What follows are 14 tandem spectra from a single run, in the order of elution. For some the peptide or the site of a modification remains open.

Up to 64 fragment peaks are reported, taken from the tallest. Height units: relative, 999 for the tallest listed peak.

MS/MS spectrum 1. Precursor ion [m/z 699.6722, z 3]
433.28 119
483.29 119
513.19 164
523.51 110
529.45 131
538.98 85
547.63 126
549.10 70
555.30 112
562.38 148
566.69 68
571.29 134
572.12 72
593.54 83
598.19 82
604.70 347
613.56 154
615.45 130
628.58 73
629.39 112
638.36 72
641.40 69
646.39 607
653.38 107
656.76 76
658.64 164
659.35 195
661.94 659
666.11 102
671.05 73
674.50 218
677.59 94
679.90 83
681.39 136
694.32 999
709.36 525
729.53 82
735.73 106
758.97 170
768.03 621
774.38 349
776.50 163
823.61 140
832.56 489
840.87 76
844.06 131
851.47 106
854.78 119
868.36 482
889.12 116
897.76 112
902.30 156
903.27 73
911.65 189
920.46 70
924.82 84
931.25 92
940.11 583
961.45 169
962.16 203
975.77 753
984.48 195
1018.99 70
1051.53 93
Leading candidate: RVSGPPDGGVERDPDEASGAK as its M+1 isotope, very strong, 99%
Matched peaks:
694.32: y14++
975.77: b20++
661.94: b13++
768.03: b15++
940.11: b19++
709.36: b7
832.56: b16++
868.36: b17++
774.38: y8
604.70: b12++
659.35: y7-H2O
911.65: b18++
562.38: y6
823.61: b9 or b16-H2O++
433.28: y5
523.51: y10++
666.11: y13++
1051.53: b11
656.76: y13-H2O++
628.58: y12-H2O++

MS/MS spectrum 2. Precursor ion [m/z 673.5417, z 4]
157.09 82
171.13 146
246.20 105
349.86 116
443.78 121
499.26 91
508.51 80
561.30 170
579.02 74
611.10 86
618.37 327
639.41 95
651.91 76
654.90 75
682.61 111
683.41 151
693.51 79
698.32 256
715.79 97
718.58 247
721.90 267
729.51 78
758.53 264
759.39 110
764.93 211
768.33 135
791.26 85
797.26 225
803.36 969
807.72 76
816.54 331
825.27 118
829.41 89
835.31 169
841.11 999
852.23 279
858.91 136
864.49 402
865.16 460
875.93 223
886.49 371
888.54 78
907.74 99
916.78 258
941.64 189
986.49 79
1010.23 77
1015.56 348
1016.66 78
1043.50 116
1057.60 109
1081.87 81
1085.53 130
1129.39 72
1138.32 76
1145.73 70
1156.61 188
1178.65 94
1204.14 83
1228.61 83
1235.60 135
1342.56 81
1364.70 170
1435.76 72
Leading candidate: VAIDESGHMTDVAEGYEGMHADEAR as its M+1 isotope, very strong, 99%
Matched peaks:
841.11: y23+++
803.36: y22+++
864.49: y24+++
886.49: y8
1015.56: y9
618.37: y11++
721.90: y20+++
698.32: y6
718.58: y13++
875.93: y16++
764.93: y21+++
941.64: y17++
1156.61: b11
561.30: y5
1364.70: y12
171.13: b2
768.33: y14++
1235.60: y11
443.78: y8++
825.27: y15++
349.86: y6++
246.20: y2
1178.65: y10
829.41: y7
1204.14: y22++
1081.87: y20++
508.51: y9++
1016.66: y9 isotope
1010.23: y18++
654.90: b13-H2O++
579.02: b11++
1435.76: y13

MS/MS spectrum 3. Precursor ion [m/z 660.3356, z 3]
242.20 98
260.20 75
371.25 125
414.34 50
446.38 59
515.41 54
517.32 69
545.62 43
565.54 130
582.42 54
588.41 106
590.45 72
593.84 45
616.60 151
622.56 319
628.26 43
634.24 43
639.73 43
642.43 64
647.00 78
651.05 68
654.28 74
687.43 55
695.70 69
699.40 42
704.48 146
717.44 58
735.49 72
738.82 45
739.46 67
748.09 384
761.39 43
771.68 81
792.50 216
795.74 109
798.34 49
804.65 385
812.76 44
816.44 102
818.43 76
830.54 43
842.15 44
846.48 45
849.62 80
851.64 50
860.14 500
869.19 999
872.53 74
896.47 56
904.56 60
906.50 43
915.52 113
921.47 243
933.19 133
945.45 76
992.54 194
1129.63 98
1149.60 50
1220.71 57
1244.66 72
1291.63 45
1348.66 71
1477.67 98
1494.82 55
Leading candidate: LKEISYDHAEGFAAGELK as its M+1 isotope, very strong, 99%
Matched peaks:
869.19: y16++
860.14: b16++
804.65: y15++
748.09: y14++
622.56: b11++ or y17+++
921.47: y9
792.50: y8
992.54: y10
704.48: y13++
933.19: y17++
565.54: y11++
371.25: b3
795.74: b15++ or y15-H2O++
588.41: y6
242.20: b2
1477.67: y14-NH3
1129.63: y11
849.62: b7
260.20: y2
735.49: y7
1244.66: y12
517.32: y5
446.38: y4
1494.82: y14
593.84: b10++

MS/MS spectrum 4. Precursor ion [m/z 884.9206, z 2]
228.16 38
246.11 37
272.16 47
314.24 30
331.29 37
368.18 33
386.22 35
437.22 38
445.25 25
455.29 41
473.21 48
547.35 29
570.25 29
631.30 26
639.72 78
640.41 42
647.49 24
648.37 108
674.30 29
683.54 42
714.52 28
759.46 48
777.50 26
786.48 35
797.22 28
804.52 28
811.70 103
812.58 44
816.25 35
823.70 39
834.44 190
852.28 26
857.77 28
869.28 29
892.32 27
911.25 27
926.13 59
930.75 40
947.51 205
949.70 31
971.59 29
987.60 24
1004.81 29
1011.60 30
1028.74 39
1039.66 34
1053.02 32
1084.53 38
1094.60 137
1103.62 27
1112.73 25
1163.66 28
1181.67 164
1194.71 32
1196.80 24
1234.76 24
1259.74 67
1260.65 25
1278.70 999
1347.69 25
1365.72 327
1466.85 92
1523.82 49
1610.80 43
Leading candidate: SASGTSPSFIE(cam)TSEGVR, moderate, 75%
Matched peaks:
1278.70: y11
1365.72: y12
947.51: y8
834.44: y7
1181.67: y10
1094.60: y9
648.37: y6
1466.85: y13
1523.82: y14
473.21: b6-H2O
1610.80: y15
683.54: y12++
228.16: b3-H2O
331.29: y3
246.11: b3
386.22: b5-H2O
1194.71: a12
314.24: y3-NH3
570.25: b7-H2O
547.35: y5
804.52: b9-H2O
1163.66: y10-H2O
1103.62: b11-H2O
1347.69: y12-H2O

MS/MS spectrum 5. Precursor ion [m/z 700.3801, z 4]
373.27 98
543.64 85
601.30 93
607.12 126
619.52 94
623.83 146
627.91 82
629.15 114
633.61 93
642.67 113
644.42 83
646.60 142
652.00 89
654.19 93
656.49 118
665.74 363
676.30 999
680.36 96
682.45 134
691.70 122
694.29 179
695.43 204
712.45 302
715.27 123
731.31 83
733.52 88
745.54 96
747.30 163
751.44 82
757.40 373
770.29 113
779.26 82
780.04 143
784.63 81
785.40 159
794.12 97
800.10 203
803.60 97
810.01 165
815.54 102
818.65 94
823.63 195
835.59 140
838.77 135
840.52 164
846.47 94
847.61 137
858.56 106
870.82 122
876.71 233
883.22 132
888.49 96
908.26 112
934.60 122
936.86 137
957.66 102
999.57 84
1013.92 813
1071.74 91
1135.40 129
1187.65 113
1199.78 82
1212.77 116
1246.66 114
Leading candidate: AVGTAEGADPGPVHLNVPFKKPLEPTR as its M+1 isotope, moderate, 65% / AVGTAEGADPGPVHLN(deam)VPFKKPLEPTR, very weak, 35%
Matched peaks (first sequence):
676.30: y18+++
1013.92: y18++
757.40: y21+++
712.45: y6
840.52: y7
936.86: y16++
838.77: y14++
1135.40: y21++
1212.77: y10
770.29: y13++
373.27: y3
1199.78: y22++

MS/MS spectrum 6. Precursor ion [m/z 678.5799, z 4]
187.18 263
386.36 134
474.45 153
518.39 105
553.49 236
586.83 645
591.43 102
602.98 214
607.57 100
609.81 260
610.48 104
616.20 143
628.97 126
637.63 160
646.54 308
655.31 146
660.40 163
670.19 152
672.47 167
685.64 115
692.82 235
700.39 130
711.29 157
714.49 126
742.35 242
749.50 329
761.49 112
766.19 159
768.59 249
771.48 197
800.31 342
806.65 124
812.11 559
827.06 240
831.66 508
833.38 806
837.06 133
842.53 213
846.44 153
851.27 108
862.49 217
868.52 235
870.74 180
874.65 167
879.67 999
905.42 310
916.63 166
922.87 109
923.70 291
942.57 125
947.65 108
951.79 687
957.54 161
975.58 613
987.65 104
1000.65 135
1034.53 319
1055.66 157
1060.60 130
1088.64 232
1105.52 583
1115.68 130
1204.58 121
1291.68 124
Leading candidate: TLVYRGDGLLSDESVAEYSHDVER as its M+1 isotope, very strong, 99%
Matched peaks:
975.58: b9
1105.52: y9
812.11: y14++
1034.53: y8
905.42: y7
187.18: a2
768.59: y13++
742.35: y6
553.49: y9++
868.52: y15++
1088.64: b10
862.49: b8
602.98: y10++
870.74: y23+++
672.47: b6-H2O
957.54: b9-H2O
846.44: b23+++
474.45: y12+++
655.31: y5
1060.60: a10
1291.68: y11
1204.58: y10
518.39: y4

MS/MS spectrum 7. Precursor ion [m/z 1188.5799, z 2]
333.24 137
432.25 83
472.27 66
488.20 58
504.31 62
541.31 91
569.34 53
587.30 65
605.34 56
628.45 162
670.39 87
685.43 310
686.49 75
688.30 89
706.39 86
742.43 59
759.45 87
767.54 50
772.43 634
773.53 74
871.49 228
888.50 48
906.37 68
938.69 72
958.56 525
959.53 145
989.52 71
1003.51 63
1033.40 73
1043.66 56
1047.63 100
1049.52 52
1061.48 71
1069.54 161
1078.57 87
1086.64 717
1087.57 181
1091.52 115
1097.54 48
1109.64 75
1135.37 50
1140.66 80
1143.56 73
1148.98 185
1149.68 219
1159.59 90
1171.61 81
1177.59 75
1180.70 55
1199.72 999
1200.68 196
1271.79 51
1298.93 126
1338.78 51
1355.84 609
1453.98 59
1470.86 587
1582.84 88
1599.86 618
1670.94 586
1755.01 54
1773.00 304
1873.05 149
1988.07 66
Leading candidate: AESTDTTAEN(deam)GVIQSVSGPVVSAR, very strong, 99%
Matched peaks:
1199.72: y12
1086.64: y11
772.43: y8
1599.86: y16
1355.84: y14
1470.86: y15
1670.94: y17
958.56: y10
685.43: y7
871.49: y9
1200.68: y12 isotope
1087.57: y11 isotope
628.45: y6
1069.54: y11-NH3
1873.05: y19
959.53: y10 isotope
333.24: y3
1298.93: y13
1159.59: b12-H2O
688.30: b7-H2O
1582.84: y16-NH3
1078.57: b11
759.45: b8-H2O
706.39: b7
432.25: y4
1177.59: b12
686.49: y7 isotope
773.53: y8 isotope
1061.48: b11-NH3
906.37: b9
1988.07: y20
587.30: b6-H2O
1003.51: b10-H2O
504.31: b5
605.34: b6
1755.01: y18-NH3
1338.78: y14-NH3
888.50: b9-H2O

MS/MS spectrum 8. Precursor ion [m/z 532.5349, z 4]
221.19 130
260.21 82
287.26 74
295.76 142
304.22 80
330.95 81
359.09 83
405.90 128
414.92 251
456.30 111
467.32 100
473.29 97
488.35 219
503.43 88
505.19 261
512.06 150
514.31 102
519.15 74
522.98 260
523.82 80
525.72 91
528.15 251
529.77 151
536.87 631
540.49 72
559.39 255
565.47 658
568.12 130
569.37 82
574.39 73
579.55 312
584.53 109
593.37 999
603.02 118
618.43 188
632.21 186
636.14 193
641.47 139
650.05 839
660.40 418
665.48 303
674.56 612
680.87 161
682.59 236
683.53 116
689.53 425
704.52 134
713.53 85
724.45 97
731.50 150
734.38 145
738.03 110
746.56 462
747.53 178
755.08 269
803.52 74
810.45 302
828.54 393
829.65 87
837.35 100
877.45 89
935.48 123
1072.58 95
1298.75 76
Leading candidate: M(ox)KDNITTDHIIPATADILK as its M+1 isotope, very strong, 99%
Matched peaks:
593.37: b10++
650.05: b11++
536.87: b9++
689.53: b12-H2O++
660.40: y6
828.54: y8
579.55: y16+++
755.08: y14++
505.19: b4
559.39: y5
414.92: y8++
488.35: y4
731.50: y7
704.52: y13++
935.48: b8
584.53: b10-H2O++
1072.58: b9
877.45: b16++
829.65: y8 isotope
713.53: y7-H2O
260.21: y2
330.95: y6++
1298.75: b11

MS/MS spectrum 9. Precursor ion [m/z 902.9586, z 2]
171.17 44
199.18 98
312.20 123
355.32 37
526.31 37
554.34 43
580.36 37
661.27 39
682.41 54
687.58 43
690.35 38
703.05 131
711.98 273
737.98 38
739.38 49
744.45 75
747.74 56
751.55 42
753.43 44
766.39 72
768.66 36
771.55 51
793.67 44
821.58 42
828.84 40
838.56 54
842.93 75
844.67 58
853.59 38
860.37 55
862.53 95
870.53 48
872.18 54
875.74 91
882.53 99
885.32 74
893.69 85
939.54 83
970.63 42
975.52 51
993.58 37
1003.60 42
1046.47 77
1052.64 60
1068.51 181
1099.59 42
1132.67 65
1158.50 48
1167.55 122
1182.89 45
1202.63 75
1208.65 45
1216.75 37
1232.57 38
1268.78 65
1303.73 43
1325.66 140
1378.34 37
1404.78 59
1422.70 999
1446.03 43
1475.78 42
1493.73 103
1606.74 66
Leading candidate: VVLAPGTVE(cam)EAYEQSR, very weak, 35% / VVLAPGTVEE(cam)AYEQSR, very weak, 35%
Matched peaks (first sequence):
1422.70: y12
711.98: y12++
1068.51: y8
1325.66: y11
703.05: y12-H2O++
312.20: b3
1167.55: y9
1493.73: y13
882.53: y7
199.18: b2
1606.74: y14
1268.78: b12-H2O
1052.64: b10
1404.78: y12-H2O
682.41: y5
171.17: a2
753.43: y6
1475.78: y13-H2O
853.59: y15++
355.32: a4

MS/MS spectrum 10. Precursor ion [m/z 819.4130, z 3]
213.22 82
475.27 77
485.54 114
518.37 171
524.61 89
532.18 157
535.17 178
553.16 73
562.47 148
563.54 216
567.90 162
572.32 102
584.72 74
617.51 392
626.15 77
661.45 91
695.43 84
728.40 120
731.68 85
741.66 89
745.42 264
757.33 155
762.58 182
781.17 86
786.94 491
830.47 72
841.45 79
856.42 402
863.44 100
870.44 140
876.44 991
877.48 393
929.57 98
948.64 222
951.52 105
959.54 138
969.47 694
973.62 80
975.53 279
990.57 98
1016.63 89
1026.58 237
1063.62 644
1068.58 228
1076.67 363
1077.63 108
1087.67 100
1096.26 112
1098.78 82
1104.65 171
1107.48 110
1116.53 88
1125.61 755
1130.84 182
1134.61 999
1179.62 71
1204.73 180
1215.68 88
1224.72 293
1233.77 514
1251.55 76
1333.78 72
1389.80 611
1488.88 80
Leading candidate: VLYQQTEQGGFQTVMQVNTQR as its M+1 isotope, strong, 90%
Matched peaks:
876.44: y7
969.47: b17++
877.48: y7 isotope
617.51: y5
1076.67: y9
975.53: y8
745.42: y6
1026.58: b18++
1204.73: y10
1104.65: b10
518.37: y4
728.40: y6-NH3
1077.63: y9 isotope
990.57: b8
213.22: b2
973.62: b8-NH3
1251.55: b11
553.16: b10++
1333.78: y11-H2O

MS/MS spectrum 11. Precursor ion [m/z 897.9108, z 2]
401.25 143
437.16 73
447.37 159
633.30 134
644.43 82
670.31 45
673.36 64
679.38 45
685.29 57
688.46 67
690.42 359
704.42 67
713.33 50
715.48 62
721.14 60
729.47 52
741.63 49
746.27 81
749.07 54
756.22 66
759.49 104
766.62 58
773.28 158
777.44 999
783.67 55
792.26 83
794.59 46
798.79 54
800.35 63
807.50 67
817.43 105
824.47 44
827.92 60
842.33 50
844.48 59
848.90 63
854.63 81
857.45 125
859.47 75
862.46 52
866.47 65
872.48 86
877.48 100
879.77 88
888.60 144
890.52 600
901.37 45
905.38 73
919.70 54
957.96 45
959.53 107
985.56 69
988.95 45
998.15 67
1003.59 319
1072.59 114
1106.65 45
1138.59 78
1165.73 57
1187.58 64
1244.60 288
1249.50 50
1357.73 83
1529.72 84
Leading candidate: YTGDIGDLWEQDPER as its M+1 isotope, strong, 90%
Matched peaks:
1003.59: b9-H2O
1244.60: y10
773.28: y6
888.60: precursor-H2O++
401.25: y3
1072.59: y8
959.53: y7
817.43: b8-H2O
1529.72: y13
1357.73: y11
644.43: y5
437.16: b4
704.42: b7-H2O
1187.58: y9
679.38: y11++

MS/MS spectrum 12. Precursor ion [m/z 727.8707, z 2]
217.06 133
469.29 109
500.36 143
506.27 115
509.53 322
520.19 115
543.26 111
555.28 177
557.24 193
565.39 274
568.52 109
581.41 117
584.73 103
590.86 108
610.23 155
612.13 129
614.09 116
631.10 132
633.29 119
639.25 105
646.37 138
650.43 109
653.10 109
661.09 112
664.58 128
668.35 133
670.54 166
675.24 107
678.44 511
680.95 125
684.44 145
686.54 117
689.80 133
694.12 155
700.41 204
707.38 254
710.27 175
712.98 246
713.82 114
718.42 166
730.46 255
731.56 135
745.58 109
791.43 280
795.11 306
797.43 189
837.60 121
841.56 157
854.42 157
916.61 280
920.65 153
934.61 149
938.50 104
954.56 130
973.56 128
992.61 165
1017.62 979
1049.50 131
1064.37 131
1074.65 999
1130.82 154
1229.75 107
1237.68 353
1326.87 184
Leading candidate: SEYGPEIITAFAR as its M+1 isotope, very strong, 99%
Matched peaks:
1074.65: y10
1017.62: y9
678.44: y6
1237.68: y11
509.53: y9++
791.43: y7
565.39: y5
718.42: precursor-H2O++
920.65: y8
217.06: b2
506.27: a5

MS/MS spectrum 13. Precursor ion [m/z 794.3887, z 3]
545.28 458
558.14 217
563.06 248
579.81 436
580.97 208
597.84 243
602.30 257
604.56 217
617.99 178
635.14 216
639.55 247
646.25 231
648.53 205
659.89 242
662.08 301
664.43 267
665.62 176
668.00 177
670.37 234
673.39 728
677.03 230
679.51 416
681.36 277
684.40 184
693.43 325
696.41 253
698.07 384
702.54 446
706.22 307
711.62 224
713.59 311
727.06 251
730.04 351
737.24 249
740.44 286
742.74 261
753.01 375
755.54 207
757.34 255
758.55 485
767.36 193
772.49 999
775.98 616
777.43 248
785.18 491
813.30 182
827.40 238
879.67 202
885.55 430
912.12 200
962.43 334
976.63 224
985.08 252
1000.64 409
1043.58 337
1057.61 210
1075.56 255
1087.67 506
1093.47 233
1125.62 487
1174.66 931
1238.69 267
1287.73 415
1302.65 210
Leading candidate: EVADDYDATLLSSDIVQAEVAR as its M+1 isotope, very strong, 99%
Matched peaks:
772.49: y7
1174.66: y11
673.39: y6
1087.67: y10
545.28: y5
885.55: y8
1287.73: y12
1000.64: y9
962.43: b9-H2O
693.43: b6
1075.56: b10-H2O
1093.47: b10

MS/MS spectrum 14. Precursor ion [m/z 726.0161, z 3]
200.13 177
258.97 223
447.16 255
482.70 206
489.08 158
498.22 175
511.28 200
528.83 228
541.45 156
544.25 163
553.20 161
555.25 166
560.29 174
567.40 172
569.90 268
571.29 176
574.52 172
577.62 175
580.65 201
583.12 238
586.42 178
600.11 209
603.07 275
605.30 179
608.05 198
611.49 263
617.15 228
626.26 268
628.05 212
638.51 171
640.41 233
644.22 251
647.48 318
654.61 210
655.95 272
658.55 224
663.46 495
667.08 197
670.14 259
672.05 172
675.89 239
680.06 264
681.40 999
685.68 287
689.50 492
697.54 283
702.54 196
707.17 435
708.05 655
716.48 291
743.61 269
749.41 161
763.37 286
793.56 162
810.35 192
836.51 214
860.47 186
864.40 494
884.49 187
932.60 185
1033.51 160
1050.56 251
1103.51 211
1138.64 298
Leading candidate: NILELAGVEDAWTNSDGNTR as its M+1 isotope, strong, 90%
Matched peaks:
864.40: y8
707.17: b13++
647.48: b12-H2O++
763.37: y7
447.16: y4
1050.56: y9
810.35: b8
200.13: a2
544.25: y5-H2O
793.56: b8-NH3

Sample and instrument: Recorded for this sample: run type: fraction series; organism: Candidatus Nanohaloarchaeum antarcticus with Halorubrum lacusprofundi (enrichment co-culture); material: cells (whole cell protein extract); extract: SDS-PAGE gel slice, in-gel trypsin digest; fraction: gel slice 95-175 kDa. Proteolysis was carried out with trypsin. Measurements were performed with Orbitrap Fusion Lumos as the instrument. Fragments were measured at unit resolution, so match them within 0.5 m/z.